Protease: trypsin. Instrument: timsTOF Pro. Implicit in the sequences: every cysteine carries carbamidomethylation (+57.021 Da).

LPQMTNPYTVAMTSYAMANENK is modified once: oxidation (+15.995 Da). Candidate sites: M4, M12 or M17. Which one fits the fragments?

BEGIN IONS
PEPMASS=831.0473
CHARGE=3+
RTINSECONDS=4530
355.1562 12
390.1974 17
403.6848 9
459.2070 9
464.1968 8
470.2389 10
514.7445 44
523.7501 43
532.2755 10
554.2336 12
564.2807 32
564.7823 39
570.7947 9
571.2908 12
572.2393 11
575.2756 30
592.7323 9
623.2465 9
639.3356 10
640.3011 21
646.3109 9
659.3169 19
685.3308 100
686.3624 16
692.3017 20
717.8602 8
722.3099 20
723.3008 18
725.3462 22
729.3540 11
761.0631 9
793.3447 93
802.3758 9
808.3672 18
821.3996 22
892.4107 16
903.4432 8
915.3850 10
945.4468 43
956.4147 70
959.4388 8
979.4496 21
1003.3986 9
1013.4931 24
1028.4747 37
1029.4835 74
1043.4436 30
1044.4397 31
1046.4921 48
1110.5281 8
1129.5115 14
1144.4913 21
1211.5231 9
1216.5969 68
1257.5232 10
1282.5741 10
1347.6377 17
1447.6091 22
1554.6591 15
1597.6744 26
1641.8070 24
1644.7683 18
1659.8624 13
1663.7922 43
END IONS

The site of modification is M17; the peptide is LPQMTNPYTVAMTSYAM(ox)ANENK. Checked against y7 at 793.3447, y8 at 956.4147 and y9 at 1043.4436: M17 fits, no fit for M12. The fragment evidence, b6 at 685.3308, y7 at 793.3447 and y8 at 956.4147, agrees with M17 but not with M4.

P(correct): 98%
Peak assignments: y3 at 390.20, b4 at 470.24, int(PYTVA) at 532.28, b5 at 571.29, y5 at 575.28, b6 at 685.33, y6 at 722.31, y7-CH4SO at 729.35, y7 at 793.34, y8-CH4SO at 892.41, b8 at 945.45, y8 at 956.41, y9-CH4SO at 979.45, b9-H2O at 1028.47, y9 at 1043.44, y9 iso1 at 1044.44, b9 at 1046.49, y10 at 1144.49, y11-CH4SO at 1211.52, b11 at 1216.60, y11-H2O at 1257.52, y12-CH4SO at 1282.57, b12 at 1347.64